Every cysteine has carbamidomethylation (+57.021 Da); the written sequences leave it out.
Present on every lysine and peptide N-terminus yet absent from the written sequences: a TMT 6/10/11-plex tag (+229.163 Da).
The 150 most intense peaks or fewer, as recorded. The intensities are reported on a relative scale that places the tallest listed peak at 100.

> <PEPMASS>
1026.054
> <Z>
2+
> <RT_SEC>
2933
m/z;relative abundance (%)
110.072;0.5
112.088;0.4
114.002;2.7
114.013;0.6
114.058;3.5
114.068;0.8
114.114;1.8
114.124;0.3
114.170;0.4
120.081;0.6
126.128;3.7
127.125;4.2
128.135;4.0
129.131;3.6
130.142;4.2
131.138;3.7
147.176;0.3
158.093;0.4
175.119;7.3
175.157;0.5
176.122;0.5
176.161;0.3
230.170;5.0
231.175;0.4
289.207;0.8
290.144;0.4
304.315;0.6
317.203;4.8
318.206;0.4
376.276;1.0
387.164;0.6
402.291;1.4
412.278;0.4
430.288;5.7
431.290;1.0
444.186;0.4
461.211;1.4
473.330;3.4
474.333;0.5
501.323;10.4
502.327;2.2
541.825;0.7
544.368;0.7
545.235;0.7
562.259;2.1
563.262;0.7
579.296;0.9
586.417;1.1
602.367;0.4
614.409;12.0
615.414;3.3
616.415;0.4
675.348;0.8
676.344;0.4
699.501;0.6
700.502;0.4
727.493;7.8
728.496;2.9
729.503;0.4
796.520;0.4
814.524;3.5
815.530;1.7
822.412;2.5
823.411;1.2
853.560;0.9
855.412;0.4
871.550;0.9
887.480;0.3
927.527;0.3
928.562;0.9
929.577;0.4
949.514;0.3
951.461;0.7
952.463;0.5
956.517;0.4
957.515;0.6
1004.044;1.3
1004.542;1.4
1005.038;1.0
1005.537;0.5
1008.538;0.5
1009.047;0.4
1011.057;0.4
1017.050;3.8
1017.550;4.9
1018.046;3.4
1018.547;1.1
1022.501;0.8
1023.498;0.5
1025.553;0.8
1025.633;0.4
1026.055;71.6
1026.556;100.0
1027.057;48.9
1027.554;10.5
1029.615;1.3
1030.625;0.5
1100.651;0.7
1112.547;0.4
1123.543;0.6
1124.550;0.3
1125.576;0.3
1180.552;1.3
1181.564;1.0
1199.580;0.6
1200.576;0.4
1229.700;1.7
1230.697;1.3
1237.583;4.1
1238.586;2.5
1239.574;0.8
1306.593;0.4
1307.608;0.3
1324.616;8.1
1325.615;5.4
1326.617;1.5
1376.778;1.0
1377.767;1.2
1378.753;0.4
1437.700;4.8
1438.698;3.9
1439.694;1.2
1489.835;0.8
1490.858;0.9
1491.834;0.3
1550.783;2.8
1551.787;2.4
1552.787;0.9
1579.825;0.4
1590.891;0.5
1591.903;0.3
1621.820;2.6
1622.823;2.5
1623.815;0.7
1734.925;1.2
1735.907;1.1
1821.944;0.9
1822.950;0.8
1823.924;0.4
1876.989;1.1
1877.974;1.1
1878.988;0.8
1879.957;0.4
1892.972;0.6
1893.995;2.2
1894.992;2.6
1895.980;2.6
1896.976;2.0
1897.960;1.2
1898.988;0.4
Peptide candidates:
#1 SLALLSGGTAEFITGNDR, probability 0.99
Elemental formula: C86[13C]4H148N23[15N]O30; Monoisotopic mass: 2050.0898 Da; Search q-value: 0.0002; From protein: von Willebrand factor A domain-containing protein 5A (Vwa5al1, D4A1U8); Protein positions: 549-566; Taxon: Rattus norvegicus
Peak annotations:
112.088  immonium R-NH3
120.081  immonium F
126.128  tag reporter
127.125  tag reporter
128.135  tag reporter
129.131  tag reporter
130.142  tag reporter
131.138  tag reporter
158.093  y1-NH3
175.119  y1
176.122  y1 13C
230.170  tag ion
231.175  tag ion 13C
289.207  a1
290.144  y2
317.203  b1
318.206  b1 13C
387.164  y3-NH3
402.291  a2
412.278  b2-H2O
430.288  b2
431.290  b2 13C
444.186  y4-NH3
461.211  y4
473.330  a3
474.333  a3 13C
501.323  b3
502.327  b3 13C
545.235  y5-NH3
562.259  y5
563.262  y5 13C
586.417  a4
614.409  b4
615.414  b4 13C
616.415  b4 13C2
675.348  y6
699.501  a5
700.502  a5 13C
727.493  b5
728.496  b5 13C
729.503  b5 13C2
796.520  b6-H2O
814.524  b6
815.530  b6 13C
822.412  y7
823.411  y7 13C
871.550  b7
928.562  b8
951.461  y8
952.463  y8 13C
1017.050  prec-H2O++
1017.550  prec-H2O++ 13C
1018.046  prec-H2O++ 13C2
1018.547  prec-H2O++ 13C3
1022.501  y9
1023.498  y9 13C
1026.055  prec++
1026.556  prec++ 13C
1027.057  prec++ 13C2
1027.554  prec++ 13C3
1029.615  b9
1030.625  b9 13C
1100.651  b10
1123.543  y10
1124.550  y10 13C
1180.552  y11
1181.564  y11 13C
1229.700  b11
1230.697  b11 13C
1237.583  y12
1238.586  y12 13C
1324.616  y13
1325.615  y13 13C
1326.617  y13 13C2
1437.700  y14
1438.698  y14 13C
1439.694  y14 13C2
1550.783  y15
1551.787  y15 13C
1552.787  y15 13C2
1590.891  b14
1591.903  b14 13C
1621.820  y16
1622.823  y16 13C
1623.815  y16 13C2
1876.989  b17

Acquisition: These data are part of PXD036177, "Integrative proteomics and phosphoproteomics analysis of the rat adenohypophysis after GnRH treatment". Species of origin: Rattus norvegicus. Digestion of the proteins employed trypsin. Spectra from Q Exactive HF, fragmentation method HCD.